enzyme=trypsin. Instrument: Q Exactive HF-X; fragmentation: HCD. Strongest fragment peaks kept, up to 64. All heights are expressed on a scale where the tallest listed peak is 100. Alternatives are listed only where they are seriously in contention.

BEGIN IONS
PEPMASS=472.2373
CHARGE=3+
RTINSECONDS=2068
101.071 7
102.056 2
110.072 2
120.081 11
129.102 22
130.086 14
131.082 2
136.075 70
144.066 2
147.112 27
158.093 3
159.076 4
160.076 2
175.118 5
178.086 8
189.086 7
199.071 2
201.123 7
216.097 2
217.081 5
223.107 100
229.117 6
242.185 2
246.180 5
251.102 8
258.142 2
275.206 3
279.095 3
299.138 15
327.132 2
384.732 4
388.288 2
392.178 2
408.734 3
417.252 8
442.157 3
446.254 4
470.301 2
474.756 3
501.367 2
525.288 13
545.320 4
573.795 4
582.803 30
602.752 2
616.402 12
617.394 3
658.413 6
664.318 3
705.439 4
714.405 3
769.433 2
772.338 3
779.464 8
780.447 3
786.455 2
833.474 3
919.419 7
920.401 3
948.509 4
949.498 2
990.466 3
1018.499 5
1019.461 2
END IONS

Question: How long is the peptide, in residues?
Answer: 12 residues in total.

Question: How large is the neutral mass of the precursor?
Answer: Multiplying (m/z − 1.00728) by 3 gives a neutral mass of 1413.690 Da.

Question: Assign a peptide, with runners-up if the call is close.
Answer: SYDTDQGRVFVK
How sure: 99%

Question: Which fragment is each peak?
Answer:
101.07 → imm Q
120.08 → imm F
129.10 → y(1)-H2O+
130.09 → y(1)-NH3+
136.08 → imm Y
147.11 → y(1)+
189.09 → int. DT-CO
199.07 → int. DT-H2O
217.08 → int. DT
223.11 → a(2)+
246.18 → y(2)+
251.10 → b(2)+
279.10 → int. YD
408.73 → y(7)-NH3++
417.25 → y(7)++
525.29 → y(9)++
573.80 → y(10)-H2O++
582.80 → y(10)++
705.44 → y(6)+

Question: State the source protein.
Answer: Ketosamine-3-kinase (FN3KRP, Q9HA64), residues 30 to 41.

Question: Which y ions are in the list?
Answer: y1, y2, y6, y7, y9 and y10.

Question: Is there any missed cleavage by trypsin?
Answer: 1; cleavage was missed after R8.